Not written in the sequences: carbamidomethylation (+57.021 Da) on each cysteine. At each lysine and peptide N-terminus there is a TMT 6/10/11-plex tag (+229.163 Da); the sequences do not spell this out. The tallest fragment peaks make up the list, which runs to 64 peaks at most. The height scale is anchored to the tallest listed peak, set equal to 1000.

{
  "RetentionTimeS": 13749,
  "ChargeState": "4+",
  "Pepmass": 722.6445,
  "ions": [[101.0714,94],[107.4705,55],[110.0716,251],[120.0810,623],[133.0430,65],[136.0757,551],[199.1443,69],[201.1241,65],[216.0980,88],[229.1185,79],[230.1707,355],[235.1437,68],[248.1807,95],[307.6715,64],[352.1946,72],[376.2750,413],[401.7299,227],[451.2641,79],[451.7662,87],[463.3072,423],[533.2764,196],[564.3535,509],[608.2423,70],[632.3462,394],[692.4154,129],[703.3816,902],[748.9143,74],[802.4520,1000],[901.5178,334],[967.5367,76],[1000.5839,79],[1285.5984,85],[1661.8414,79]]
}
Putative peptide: DSTVAVVVYDITNLNSFQQTSK (almost certain, 99%)
Modified residues: only the fixed ones
Chemical formula: C122[13C]8H209N29[15N]2O42
Error: +3.8 ppm
Explained intensity: 85%
Bonds covered: 11 of 21
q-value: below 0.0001
Protein match: Ras-related protein Rab-6B (Rab6b, P61294)
Location: 85-106
Taxon: Mus musculus
Measured neutral mass: 2886.549 Da
Peak identities: 101.0714 is immonium Q, 120.0810 is immonium F, 136.0757 is immonium Y, 199.1443 is internal VV, 201.1241 is internal TV, 216.0980 is internal TN, 229.1185 is internal DI, 230.1707 is tag ion, 376.2750 is y1, 401.7299 is y5-18^2+, 463.3072 is y2, 533.2764 is b3, 564.3535 is y3, 632.3462 is b4, 692.4154 is y4, 703.3816 is b5, 802.4520 is b6, 901.5178 is b7, 967.5367 is y6, 1000.5839 is b8

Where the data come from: The sample was taken from Mus musculus. The sample: method: TMT labelled, phosphopeptide enrichment, LC-MS/MS. Cleavage enzyme: trypsin. Fragmented by HCD.